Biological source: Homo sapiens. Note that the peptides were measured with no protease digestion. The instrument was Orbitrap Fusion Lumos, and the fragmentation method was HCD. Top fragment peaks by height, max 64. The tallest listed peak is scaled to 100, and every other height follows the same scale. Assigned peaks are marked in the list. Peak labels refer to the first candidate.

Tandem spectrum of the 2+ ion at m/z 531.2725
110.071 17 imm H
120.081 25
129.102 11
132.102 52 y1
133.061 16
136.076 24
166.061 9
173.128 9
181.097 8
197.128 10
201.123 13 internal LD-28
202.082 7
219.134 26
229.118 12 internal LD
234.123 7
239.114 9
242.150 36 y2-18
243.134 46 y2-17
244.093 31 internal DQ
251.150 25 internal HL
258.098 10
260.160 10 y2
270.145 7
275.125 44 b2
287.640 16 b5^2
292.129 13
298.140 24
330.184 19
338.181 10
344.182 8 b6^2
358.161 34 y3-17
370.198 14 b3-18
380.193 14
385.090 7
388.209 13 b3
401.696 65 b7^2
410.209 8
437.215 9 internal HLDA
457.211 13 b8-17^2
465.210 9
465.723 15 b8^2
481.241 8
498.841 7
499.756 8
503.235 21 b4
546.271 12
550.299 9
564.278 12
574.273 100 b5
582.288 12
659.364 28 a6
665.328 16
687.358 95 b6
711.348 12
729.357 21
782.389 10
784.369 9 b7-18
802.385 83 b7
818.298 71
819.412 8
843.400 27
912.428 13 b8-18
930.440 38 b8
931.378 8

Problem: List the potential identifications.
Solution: HHLDALDQL, probability 0.99

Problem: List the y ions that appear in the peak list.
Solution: y1 and y2.